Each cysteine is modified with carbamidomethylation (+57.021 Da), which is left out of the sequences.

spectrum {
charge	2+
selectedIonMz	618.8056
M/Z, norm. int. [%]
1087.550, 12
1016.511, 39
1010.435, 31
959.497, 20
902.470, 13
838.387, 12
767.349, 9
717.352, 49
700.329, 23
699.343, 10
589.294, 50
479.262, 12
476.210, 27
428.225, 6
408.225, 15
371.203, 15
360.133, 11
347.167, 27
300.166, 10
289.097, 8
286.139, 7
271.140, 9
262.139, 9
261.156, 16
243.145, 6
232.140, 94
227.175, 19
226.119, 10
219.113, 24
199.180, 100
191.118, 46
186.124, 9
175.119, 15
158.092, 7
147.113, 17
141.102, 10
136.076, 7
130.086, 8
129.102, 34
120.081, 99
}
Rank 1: LLGDACQAFNK
Match probability: 0.99
Modified residues: only the fixed ones
Elemental formula: C53H85N15O17S
Mass error: -0.2 ppm
Explained intensity: 42%
Backbone bonds with an ion: 7 of 10
Protein: fumarate hydratase (LOC126910741, A0A9R0ETE5)
Protein positions: 390-400
Organism: Spodoptera frugiperda
Measured neutral mass: 1235.597 Da
Assignments: 120.081 is Imm-F, 129.102 is y1-H2O, 130.086 is y1-NH3, 147.113 is y1, 199.180 is a2, 227.175 is b2, 243.145 is y2-H2O, 261.156 is y2, 286.139 is int(LGD), 360.133 is int(ACQ), 408.225 is y3, 479.262 is y4, 767.349 is y6, 838.387 is y7, 1010.435 is y9

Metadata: The study covers Spodoptera frugiperda and Trichoplusia ni. Sample conditions: strain: Sf21; material: cells; extract: tryptic peptides, high pH reversed-phase prefractionated; method: MaxQuant Andromeda peak list, HCD FTMS. Protease: trypsin. The software merged each recognised isotope cluster into one peak at charge 1.